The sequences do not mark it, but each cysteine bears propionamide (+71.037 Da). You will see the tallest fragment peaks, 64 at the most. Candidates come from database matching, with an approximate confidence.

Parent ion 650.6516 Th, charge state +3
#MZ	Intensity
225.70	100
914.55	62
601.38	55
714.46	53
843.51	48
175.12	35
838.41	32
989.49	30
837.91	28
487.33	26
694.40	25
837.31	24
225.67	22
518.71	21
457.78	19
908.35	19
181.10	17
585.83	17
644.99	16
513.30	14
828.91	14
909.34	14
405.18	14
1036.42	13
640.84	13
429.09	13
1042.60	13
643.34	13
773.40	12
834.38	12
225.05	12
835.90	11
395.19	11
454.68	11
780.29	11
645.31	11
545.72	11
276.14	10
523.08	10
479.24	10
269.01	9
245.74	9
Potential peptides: {"M(ox)KEEMDGAQAELNALKR": "99%"}
Modified residues: oxidation on M1
Chemical formula: C79H136N24O29S2
Error: -0.9 ppm
Explained intensity: 63%
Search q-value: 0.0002
From protein: Tumor susceptibility gene 101 protein (Tsg101, Q61187)
Taxon: Mus musculus
Observed mass: 1948.933 Da
Order not fixed by the main ion series: M1-K2, E4-M5, A14-K16
Peaks accounted for: y1 (175.12); b2 (276.14); b3 (405.18); b8^2 (454.68); y8^2 (457.78); y4 (487.33); b9^2 (518.71); b10-17^2 (545.72); y11^2 (585.83); y5 (601.38); y12^2 (643.34); prec-17^3 (644.99); y6 (714.46); y14^2 (773.40); b6 (780.29); y15-18^2 (828.91); b7 (837.31); y15^2 (837.91); y15^2 M+1 (838.41); y7 (843.51); b8 (908.35); y8 (914.55); b9 (1036.42); y9 (1042.60)

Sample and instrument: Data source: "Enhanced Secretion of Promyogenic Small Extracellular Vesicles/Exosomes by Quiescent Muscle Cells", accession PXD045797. Taxon: Mus musculus. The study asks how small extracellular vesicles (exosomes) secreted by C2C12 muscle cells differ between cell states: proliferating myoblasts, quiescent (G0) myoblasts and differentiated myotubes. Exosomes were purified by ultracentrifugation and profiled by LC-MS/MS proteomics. Sample details: strain: C2C12A2 myoblast subclone; material: small extracellular vesicles (exosomes) from culture supernatant; extract: ultracentrifugation exosome pellet, SDS-PAGE in-gel trypsin digest. Digestion enzyme: trypsin. The mass spectrometer used was Orbitrap Exploris 240, with HCD as the fragmentation method.